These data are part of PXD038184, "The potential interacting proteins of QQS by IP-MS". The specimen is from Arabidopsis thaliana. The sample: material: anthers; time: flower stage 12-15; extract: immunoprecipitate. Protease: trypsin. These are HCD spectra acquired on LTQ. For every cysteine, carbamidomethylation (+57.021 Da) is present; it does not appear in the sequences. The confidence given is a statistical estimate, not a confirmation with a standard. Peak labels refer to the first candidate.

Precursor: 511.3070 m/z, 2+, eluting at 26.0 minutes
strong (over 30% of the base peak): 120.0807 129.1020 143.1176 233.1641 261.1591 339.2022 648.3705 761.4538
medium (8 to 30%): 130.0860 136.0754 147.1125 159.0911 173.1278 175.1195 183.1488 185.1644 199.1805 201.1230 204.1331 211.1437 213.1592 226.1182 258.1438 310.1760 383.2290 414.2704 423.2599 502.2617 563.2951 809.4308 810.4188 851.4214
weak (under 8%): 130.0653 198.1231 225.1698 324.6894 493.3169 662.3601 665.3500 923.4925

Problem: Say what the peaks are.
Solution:
147.1125 y1
310.1760 y2
423.2599 y3
648.3705 y5
324.6894 y5²⁺
761.4538 y6
261.1591 b2
129.1020 y1-H2O
130.0860 y1-NH3
233.1641 a2
183.1488 IP-CO internal
198.1231 PQ-CO internal
211.1437 IP internal
226.1182 PQ internal
339.2022 IPQ internal
502.2617 PQLY internal
120.0807 imm(F)
136.0754 imm(Y)

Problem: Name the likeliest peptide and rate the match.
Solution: FIIPQLYK, probability 98%

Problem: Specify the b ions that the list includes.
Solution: b2.

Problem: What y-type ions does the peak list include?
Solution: y1, y2, y3, y5 and y6.

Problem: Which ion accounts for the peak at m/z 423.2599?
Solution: You are looking at y3 at m/z 423.2599, which corresponds to the last 3 residues (LYK), charge 1+.

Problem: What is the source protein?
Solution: Putative BPI/LBP family protein At1g04970 (At1g04970, Q9MAU5), residues 324 to 331 (shared; other genes: 3).